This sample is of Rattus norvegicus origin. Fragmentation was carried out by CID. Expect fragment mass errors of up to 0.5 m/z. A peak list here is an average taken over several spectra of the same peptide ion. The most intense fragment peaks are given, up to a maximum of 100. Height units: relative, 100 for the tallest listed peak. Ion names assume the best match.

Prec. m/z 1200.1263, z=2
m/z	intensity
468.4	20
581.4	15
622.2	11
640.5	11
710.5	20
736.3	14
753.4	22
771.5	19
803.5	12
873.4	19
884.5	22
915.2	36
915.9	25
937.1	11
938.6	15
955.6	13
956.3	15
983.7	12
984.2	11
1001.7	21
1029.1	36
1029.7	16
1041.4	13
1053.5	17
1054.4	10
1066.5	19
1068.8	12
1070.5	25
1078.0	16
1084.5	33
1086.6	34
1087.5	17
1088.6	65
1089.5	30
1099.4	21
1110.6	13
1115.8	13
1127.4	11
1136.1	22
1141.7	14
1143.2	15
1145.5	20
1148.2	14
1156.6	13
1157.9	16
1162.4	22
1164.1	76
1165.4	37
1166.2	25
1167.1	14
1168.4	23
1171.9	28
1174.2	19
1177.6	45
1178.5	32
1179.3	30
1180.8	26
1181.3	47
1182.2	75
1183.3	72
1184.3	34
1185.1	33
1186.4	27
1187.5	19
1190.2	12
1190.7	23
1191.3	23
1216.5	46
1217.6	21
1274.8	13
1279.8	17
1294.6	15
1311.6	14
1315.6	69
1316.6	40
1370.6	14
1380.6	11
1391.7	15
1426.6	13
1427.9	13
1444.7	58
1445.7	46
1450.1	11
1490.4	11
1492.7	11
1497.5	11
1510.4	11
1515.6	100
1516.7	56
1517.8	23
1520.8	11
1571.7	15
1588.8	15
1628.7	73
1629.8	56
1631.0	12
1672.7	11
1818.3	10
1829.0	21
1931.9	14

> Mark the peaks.
468.4 y4 | 581.4 y5 | 710.5 y6 | 873.4 y7 | 1088.6 y9 | 1216.5 y10 | 1315.6 y11 | 1444.7 y12 | 1515.6 y13 | 1628.7 y14 | 1829.0 y16 | 915.2 y16^2 | 1029.1 y18^2 | 1086.6 y19^2 | 1143.2 y20^2 | 771.5 b7 | 884.5 b8 | 955.6 b9 | 1084.5 b10 | 1311.6 b12 | 1931.9 b17 | 1070.5 y9-18 | 1426.6 y12-18 | 753.4 b7-18 | 1066.5 b10-18 | 1294.6 b12-17 | 1380.6 b13-18 | 1672.7 b15-17 | 1191.3 parent-18^2 | 1089.5 y9 M+1 | 1217.6 y10 M+1 | 1316.6 y11 M+1 | 1445.7 y12 M+1 | 1516.7 y13 M+1 | 1629.8 y14 M+1

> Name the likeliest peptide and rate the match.
1. NLDLDSIIAEVQSQYEIIAHK | near certain

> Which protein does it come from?
Keratin, type II cytoskeletal 2 epidermal (Krt2, Q6IG02), residues 361 to 381.

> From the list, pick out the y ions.
y4, y5, y6, y7, y9, y10, y11, y12, y13, y14, y16, y18, y19 and y20.

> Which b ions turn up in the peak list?
b7, b8, b9, b10, b12 and b17.

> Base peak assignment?
The ion observed at m/z 1515.6 is y13. It represents the last 13 residues (AEVQSQYEIIAHK), charge 1+.